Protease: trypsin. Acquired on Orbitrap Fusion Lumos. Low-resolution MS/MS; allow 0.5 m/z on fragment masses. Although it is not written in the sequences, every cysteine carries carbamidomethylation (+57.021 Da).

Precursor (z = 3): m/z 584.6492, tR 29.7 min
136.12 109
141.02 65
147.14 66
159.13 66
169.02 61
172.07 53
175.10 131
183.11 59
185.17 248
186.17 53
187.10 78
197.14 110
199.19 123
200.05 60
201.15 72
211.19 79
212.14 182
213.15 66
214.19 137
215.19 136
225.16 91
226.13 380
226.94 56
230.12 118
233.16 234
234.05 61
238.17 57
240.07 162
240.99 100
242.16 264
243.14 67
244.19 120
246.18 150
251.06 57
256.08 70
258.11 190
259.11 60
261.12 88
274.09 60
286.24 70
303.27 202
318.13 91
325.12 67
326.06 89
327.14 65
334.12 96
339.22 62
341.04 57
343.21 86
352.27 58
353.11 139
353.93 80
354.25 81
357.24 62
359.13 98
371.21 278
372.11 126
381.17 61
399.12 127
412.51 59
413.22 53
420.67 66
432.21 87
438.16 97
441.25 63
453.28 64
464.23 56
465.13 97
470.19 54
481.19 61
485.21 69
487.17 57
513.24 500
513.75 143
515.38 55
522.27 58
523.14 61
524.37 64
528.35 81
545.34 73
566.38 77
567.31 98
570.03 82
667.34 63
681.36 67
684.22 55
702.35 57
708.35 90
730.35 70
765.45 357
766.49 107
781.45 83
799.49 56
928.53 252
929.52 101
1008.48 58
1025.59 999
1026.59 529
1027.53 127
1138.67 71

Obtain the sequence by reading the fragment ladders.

The precursor appears at m/z 584.6492 with charge 3+; its neutral mass is 1750.926 Da.

y series (read from the C-terminus; start 19.018, water plus a proton):
y1 175.10: +156.08 = R
y2 303.27: +128.17 = K/Q
y3 432.21: +128.94 = E
y4 545.34: +113.13 = L/I
y5 708.35: +163.01 = Y
y6 765.45: +57.10 = G
y7 928.53: +163.08 = Y
y8 1025.59: +97.06 = P
y9 1138.67: +113.08 = L/I
Difference between MH+ and the last y ion: 613.26 = a gap that this step does not resolve

b fragments, read from the N-terminus, starting with one proton (1.007):
b ion 244.19: +243.18 = a gap that could be D + K/Q, or E + N, or G + W, or R + S
b ion 357.24: +113.05 = L/I

Across the two ladders, b 357.24 to the complement of y 1138.67: 257.03 = a gap that could be A + W, or C(+57.02) + P, or E + K/Q, or R + T

Combined: (243.18 Da)L(257.03 Da)LPYGYLE(K/Q)R. These steps give only the mass of each gap. L = Leu or Ile.

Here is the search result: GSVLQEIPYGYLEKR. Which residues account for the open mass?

- GSV: calculated 243.122, observed 243.18
- QE: calculated 257.101, observed 257.03
The peptide's calculated mass is 1750.925 Da.

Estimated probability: 0.99
Peak annotations: 136.12 [imm Y], 175.10 [y1], 226.13 [b3-H2O], 244.19 [b3], 286.24 [y2-NH3], 303.27 [y2], 339.22 [b4-H2O], 357.24 [b4], 432.21 [y3], 465.13 [y7++], 513.24 [y8++], 528.35 [y4-NH3], 545.34 [y4], 570.03 [y9++], 708.35 [y5], 765.45 [y6], 766.49 [y6 isotope], 928.53 [y7], 929.52 [y7 isotope], 1025.59 [y8], 1026.59 [y8 isotope], 1138.67 [y9]